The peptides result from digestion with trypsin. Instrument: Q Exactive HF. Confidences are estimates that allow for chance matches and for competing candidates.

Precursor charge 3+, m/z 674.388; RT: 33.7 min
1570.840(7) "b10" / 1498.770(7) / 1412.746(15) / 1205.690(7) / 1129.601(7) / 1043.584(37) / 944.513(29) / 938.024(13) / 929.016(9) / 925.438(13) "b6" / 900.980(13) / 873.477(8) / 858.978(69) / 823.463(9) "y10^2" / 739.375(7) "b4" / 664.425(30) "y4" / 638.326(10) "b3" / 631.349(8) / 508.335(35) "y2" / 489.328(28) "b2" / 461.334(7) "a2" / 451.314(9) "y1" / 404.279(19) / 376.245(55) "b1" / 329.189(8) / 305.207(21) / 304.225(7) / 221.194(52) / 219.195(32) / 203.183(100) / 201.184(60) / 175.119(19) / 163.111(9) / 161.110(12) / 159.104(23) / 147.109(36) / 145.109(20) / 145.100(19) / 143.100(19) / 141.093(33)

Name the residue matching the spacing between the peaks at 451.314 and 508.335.
Taking the difference yields 57.021, in agreement with glycine (G), residue mass 57.021.

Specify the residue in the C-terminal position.
It is lysine (K).

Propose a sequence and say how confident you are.
(+304.21)-ALC(+45.99)TGEK(+304.21)GVGK(+304.21)
Estimated confidence: 90%

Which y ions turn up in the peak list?
y1, y2, y4 and y10.

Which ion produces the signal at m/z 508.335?
The ion y2 accounts for m/z 508.335: the last 2 residues (GK), charge 1+.

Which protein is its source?
Peptidyl-prolyl cis-trans isomerase (CFC21_085489, A0A9R1ICA8), residues 115 to 125 (other genes whose proteins hold it: 3).